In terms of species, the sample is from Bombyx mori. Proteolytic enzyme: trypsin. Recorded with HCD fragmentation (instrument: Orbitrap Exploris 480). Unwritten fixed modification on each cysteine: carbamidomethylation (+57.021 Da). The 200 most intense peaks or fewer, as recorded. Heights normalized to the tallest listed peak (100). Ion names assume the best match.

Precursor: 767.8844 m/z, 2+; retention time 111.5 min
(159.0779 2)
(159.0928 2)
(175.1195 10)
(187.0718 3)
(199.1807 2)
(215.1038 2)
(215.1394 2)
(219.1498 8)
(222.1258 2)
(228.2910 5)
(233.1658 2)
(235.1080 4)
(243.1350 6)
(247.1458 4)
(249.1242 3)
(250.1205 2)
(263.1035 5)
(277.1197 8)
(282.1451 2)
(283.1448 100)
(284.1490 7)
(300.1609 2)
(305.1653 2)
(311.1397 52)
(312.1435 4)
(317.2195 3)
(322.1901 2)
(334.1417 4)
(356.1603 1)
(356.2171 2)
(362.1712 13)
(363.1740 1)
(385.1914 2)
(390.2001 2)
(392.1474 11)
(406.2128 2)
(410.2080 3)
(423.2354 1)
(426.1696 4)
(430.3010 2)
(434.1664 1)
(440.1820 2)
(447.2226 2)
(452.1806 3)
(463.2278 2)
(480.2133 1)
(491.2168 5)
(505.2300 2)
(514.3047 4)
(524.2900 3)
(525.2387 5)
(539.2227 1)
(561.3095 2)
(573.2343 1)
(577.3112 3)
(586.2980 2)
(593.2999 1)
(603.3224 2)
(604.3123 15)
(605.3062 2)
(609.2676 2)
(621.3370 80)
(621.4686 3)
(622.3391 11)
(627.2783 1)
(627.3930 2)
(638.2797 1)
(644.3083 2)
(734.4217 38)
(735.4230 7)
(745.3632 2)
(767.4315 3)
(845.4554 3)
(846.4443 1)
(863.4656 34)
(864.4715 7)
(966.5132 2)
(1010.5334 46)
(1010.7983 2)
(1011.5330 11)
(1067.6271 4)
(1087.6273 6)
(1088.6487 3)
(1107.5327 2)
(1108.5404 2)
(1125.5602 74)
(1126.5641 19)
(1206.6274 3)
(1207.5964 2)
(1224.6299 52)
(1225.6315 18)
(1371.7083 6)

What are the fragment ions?
* 175.1195 = y1
* 215.1038 = internal VD
* 215.1394 = internal EI-CO
* 219.1498 = internal FV-CO
* 235.1080 = internal DF-CO
* 243.1350 = internal EI
* 247.1458 = internal FV
* 249.1242 = internal TF
* 263.1035 = internal DF
* 277.1197 = internal FE
* 283.1448 = a2
* 284.1490 = a2 isotope
* 305.1653 = y2-NH3
* 311.1397 = b2
* 312.1435 = b2 isotope
* 322.1901 = y2
* 362.1712 = internal FVD
* 363.1740 = internal FVD isotope
* 392.1474 = internal DFE
* 406.2128 = y3-NH3
* 410.2080 = b3
* 423.2354 = y3
* 447.2226 = internal PTTF
* 491.2168 = internal VDFE
* 505.2300 = internal DFEI
* 524.2900 = y4
* 525.2387 = b4
* 603.3224 = y5-H2O
* 604.3123 = y5-NH3
* 621.3370 = y5
* 622.3391 = y5 isotope
* 734.4217 = y6
* 735.4230 = y6 isotope
* 845.4554 = y7-H2O
* 846.4443 = y7-NH3
* 863.4656 = y7
* 864.4715 = y7 isotope
* 1010.5334 = y8
* 1011.5330 = y8 isotope
* 1125.5602 = y9
* 1126.5641 = y9 isotope
* 1206.6274 = y10-H2O
* 1207.5964 = y10-NH3
* 1224.6299 = y10
* 1225.6315 = y10 isotope
* 1371.7083 = y11

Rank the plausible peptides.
{"YFVDFEIPTTFR": 0.99}